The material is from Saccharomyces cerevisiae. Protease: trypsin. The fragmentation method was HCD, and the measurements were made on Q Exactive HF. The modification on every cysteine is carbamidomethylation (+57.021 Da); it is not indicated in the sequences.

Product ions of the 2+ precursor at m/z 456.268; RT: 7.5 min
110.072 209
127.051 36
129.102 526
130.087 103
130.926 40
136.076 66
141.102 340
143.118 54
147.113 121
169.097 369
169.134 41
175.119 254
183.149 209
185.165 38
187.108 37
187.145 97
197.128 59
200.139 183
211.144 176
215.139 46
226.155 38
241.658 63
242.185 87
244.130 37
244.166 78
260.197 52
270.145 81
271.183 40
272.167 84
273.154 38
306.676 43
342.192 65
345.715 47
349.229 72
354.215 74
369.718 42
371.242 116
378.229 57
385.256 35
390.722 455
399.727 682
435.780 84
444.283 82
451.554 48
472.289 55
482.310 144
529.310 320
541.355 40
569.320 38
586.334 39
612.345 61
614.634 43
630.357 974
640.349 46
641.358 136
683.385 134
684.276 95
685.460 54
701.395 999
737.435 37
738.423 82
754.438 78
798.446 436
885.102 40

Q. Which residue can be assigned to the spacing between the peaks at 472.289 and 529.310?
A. The residue mass of glycine (G) is 57.021, which matches the gap of 57.021.

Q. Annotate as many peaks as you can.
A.
int. PA-CO 141.102
int. PA 169.097
int. PV-CO 169.134
y1+ 175.119
a2+ 183.149
int. PV 197.128
b2+ 211.144
int. PAT 270.145
y6-H2O++ 306.676
y7-H2O++ 342.192
y3-NH3+ 354.215
y3+ 371.242
y8-H2O++ 390.722
y8++ 399.727
y4+ 472.289
y5+ 529.310
y6-H2O+ 612.345
y6+ 630.357
y7-H2O+ 683.385
y7+ 701.395
y8+ 798.446

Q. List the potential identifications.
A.
* IPATGTPVR: 99%

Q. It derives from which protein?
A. Arginase (CAR1, P00812), residues 265 to 273.

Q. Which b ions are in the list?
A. b2.

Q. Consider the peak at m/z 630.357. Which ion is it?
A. The peak at m/z 630.357 is y6+: the last 6 residues (TGTPVR), charge 1+.

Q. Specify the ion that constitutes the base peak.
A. m/z 701.395 is y7+: the last 7 residues (ATGTPVR), charge 1+.